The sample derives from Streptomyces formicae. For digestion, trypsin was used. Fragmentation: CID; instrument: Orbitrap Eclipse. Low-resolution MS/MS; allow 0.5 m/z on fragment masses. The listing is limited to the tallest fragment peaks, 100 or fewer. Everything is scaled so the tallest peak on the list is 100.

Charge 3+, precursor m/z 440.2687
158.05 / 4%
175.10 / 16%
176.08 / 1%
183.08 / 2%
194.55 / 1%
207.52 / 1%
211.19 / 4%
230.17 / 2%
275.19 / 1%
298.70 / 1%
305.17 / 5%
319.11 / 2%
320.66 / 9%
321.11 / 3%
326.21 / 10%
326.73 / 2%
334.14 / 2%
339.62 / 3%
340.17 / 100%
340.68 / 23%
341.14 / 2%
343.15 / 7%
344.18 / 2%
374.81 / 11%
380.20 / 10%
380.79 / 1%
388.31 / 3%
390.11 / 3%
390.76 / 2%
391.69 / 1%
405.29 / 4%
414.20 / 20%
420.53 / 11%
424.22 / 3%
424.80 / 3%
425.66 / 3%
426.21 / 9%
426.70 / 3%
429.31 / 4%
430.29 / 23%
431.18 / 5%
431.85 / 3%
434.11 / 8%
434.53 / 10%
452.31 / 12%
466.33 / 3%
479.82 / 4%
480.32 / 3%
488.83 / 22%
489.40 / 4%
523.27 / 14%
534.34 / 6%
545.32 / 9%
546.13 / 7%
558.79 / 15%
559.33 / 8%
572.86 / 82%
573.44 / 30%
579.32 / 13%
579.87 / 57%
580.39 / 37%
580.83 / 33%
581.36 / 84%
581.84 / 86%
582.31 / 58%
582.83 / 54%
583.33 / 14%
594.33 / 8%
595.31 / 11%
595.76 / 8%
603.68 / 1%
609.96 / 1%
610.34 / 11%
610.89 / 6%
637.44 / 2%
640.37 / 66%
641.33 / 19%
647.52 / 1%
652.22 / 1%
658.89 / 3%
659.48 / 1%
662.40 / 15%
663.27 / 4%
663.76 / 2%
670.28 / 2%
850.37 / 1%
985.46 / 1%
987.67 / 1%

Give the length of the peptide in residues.
9 residues.

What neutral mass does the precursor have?
1317.784 Da, where the mass equals 3 times (m/z − 1.00728).

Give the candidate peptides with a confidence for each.
[TMTpro]-FARPLSPAR (99%)

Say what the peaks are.
158.05: y1-NH3
175.10: y1
320.66: y6++
326.21: y3-NH3
340.17: b3++
343.15: y3
380.20: b4-NH3++ or b4-H2O++
424.22: a1
430.29: y4
431.18: y4 iso1
452.31: b1
479.82: b6-H2O++
488.83: b6++
523.27: b2
572.86: b8++
640.37: y6
641.33: y6 iso1
662.40: b3-NH3
663.27: b3-NH3 iso1

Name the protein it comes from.
Aspartate-semialdehyde dehydrogenase (asd, A0A291Q8I2), residues 257 to 265.

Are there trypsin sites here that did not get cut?
Missed cleavages: none.